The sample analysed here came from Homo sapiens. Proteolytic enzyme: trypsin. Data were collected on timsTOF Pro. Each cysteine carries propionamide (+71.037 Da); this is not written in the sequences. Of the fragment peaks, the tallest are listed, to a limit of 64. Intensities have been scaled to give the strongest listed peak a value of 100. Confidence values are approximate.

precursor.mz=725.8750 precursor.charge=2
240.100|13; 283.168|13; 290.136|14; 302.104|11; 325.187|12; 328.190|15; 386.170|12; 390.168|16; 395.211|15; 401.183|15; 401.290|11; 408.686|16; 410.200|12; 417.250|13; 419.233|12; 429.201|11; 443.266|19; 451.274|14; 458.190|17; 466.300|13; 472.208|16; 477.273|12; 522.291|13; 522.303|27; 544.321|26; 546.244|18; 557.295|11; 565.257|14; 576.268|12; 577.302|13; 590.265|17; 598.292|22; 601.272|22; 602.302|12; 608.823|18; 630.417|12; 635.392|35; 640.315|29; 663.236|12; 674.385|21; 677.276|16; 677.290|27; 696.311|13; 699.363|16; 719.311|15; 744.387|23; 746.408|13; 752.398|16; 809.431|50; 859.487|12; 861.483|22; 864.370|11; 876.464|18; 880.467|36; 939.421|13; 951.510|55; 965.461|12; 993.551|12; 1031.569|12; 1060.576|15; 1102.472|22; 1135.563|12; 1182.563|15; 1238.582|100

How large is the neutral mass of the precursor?
Evaluating 2 × (m/z − 1.00728) gives 1449.735 Da.

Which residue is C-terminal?
Arginine, symbol R.

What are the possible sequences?
LVGDDAACIAYIR
Confidence in the match: very high
Other candidates: none in contention

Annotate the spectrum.
1238.582 -> y11; 951.510 -> y8; 809.431 -> y6; 880.467 -> y7; 635.392 -> y5; 522.303 -> y4; 451.274 -> y3